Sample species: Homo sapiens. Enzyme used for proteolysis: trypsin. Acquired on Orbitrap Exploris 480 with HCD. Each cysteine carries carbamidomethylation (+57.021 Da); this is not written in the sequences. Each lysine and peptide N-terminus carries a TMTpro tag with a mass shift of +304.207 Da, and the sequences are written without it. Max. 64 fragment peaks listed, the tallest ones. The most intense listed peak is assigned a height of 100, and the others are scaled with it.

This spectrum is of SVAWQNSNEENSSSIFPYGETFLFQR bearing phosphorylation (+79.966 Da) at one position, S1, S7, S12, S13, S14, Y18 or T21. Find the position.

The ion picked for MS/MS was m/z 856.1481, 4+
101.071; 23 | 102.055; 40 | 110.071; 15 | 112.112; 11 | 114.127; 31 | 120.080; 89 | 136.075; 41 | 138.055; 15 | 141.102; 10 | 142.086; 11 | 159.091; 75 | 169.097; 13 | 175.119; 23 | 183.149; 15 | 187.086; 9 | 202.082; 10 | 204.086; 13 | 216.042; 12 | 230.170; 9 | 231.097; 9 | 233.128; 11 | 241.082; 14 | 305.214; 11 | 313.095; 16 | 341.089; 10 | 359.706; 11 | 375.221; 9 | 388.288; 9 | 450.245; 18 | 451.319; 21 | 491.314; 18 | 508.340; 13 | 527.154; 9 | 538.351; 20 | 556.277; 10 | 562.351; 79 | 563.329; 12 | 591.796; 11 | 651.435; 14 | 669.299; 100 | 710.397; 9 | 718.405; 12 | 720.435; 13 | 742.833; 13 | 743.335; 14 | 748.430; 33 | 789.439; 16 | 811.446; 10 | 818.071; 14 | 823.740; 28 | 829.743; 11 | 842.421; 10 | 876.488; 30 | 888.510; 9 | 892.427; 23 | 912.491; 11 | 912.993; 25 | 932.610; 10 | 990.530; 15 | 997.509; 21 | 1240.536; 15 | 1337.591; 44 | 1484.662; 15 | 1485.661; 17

Fits Y18, not T21: y6 at 811.446 and y8 at 997.509. Y18, not S14, is consistent with y10++ at 669.299, y9 at 1240.536 and y11 at 1484.662. Putting the modification on Y18 matches y10++ at 669.299, y9 at 1240.536 and y11 at 1484.662; putting it on S13 does not. With the modification at Y18, the peptide reads SVAWQNSNEENSSSIFPY[+79.9663]GETFLFQR.

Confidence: 99%
Assigned peaks: 101.071 = Imm-Q, 102.055 = Imm-E, 120.080 = Imm-F, 136.075 = Imm-Y, 159.091 = Imm-W, 175.119 = y1, 202.082 = int. NS, 216.042 = Imm-Y(ph), 231.097 = int. ET, 305.214 = intact tag, 313.095 = int. PY[+79.9663]-CO, 341.089 = int. PY[+79.9663], 450.245 = y3, 491.314 = b2, 527.154 = int. PY[+79.9663]GE, 562.351 = b3, 563.329 = y4, 669.299 = y10++, 710.397 = y5, 720.435 = a4, 742.833 = y11++, 743.335 = y11++ isotope, 748.430 = b4, 811.446 = y6, 876.488 = b5, 990.530 = b6, 997.509 = y8, 1240.536 = y9, 1337.591 = y10, 1484.662 = y11, 1485.661 = y11 isotope